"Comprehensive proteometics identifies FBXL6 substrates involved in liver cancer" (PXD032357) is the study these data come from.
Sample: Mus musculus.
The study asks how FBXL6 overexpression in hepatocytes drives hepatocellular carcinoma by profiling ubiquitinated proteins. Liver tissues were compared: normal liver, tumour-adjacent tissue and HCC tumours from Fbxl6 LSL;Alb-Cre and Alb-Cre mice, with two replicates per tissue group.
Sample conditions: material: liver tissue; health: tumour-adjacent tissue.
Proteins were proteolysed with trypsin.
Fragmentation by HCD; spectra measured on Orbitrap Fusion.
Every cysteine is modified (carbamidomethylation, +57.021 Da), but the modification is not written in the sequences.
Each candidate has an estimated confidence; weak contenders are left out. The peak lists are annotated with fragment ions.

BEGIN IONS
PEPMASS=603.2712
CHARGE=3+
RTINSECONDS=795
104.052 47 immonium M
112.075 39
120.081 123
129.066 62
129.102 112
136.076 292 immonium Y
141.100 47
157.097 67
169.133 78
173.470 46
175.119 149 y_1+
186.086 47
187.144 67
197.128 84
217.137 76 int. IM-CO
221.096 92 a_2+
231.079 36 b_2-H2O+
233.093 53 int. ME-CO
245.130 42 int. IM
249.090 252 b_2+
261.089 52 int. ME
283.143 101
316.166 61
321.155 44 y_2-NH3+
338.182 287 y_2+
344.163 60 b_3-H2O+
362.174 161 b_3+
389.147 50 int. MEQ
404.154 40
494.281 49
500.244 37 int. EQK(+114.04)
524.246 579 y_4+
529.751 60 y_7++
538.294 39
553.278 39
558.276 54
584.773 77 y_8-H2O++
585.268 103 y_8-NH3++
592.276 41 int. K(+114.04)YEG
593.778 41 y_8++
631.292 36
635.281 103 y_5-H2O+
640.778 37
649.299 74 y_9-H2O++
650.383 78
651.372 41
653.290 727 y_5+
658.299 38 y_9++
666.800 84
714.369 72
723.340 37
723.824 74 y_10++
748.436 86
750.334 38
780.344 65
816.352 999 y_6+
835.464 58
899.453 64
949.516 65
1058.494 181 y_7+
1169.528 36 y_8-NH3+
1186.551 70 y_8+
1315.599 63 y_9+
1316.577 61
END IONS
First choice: M(+15.99)TIMEQK(+114.04)YEGEYR (0.99)
Modified residues: oxidation on M1 and a diglycine remnant of ubiquitin on K7; Molecular formula: C76H118N20O27S2; Theoretical neutral mass: 1806.7917 Da; Precursor mass error: +0.1 ppm; Share of listed intensity explained: 72%; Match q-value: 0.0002; Protein match: ATP-binding cassette sub-family D member 3 (Abcd3, P55096); Position in protein: 254-266; Protein's organism: Mus musculus; Neutral mass: 1806.792 Da; Order not shown by the fragments: M1-T2, G10-E11